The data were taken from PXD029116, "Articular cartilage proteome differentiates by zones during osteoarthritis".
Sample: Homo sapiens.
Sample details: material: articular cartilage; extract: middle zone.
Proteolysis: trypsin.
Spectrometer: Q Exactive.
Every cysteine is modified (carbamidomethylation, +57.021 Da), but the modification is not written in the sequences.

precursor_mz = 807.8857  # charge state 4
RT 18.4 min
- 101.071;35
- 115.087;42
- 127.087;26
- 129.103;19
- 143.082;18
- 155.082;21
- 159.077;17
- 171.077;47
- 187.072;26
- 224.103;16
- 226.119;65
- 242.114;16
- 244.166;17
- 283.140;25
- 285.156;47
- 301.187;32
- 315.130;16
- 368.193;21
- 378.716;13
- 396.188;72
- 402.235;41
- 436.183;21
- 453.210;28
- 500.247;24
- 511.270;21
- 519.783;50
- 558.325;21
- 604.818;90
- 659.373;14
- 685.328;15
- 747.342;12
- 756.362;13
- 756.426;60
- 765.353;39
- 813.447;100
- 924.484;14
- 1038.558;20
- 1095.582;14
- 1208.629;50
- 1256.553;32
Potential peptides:
1) GEQGEAGQKGDAGAP(+15.99)GPQGPSGAP(+15.99)GPQGPTGVTGPK - very low, 30%
2) something else - moderate, 70%
Assignments:
immonium Q 101.071
internal-GP-CO 127.087
y1-H2O 129.103
internal-P(+15.99)G-CO 143.082
internal-GP 155.082
a2 159.077
internal-P(+15.99)G 171.077
b2 187.072
internal-PQ 226.119
internal-GAP(+15.99) 242.114
y2 244.166
internal-GPQ 283.140
y3 301.187
b3 315.130
y8^2+ 378.716
internal-P(+15.99)GPQ 396.188
y4 402.235
internal-P(+15.99)GPQG 453.210
y11-NH3^2+ 511.270
y11^2+ 519.783
y6 558.325
y13^2+ 604.818
y7 659.373
y8 756.426
y9 813.447
y10-NH3 924.484
y11 1038.558
y12 1095.582
y13 1208.629
b14 1256.553